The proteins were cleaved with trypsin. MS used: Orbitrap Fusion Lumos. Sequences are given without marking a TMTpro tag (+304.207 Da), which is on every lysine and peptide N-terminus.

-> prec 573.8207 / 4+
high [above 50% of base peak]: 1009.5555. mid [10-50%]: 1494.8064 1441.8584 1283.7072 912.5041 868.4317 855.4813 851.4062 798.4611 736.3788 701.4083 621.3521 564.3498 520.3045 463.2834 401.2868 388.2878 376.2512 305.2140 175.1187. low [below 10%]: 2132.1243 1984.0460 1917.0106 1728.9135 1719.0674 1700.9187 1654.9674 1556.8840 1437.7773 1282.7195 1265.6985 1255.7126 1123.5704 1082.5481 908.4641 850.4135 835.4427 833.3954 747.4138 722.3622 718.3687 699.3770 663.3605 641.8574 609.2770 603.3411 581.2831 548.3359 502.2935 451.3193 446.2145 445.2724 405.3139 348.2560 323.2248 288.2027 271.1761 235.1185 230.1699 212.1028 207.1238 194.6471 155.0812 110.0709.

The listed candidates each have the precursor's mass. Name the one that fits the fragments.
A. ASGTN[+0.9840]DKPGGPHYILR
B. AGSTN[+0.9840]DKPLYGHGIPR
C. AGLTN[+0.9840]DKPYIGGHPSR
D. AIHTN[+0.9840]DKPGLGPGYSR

ASGTN[+0.9840]DKPGGPHYILR, choice A. A count of matched b and y ions gives 22 for A, 13 for B, 3 for C and 3 for D.

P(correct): 99%
Fragment ions:
175.12: y1
288.20: y2
401.29: y3
564.35: y4
701.41: y5
798.46: y6
855.48: y7
912.50: y8
1009.56: y9
1441.86: y10
1556.88: y11
1917.01: y15
376.25: b1
463.28: b2
520.30: b3
621.35: b4
736.38: b5
851.41: b6
1283.71: b7
1437.78: b9
1494.81: b10
1728.91: b12
271.18: y2-NH3
445.27: b2-H2O
502.29: b3-H2O
603.34: b4-H2O
718.37: b5-H2O
833.40: b6-H2O
1265.70: b7-H2O
348.26: a1
1255.71: a7
1700.92: a12
155.08: int(PG)
207.12: int(PH-CO)
212.10: int(PGG)
235.12: int(PH)
446.21: int(PGGPH)
548.34: int(DK)
609.28: int(PGGPHY)
663.36: int(N[+0.9840]DK)
110.07: imm H
305.21: whole tag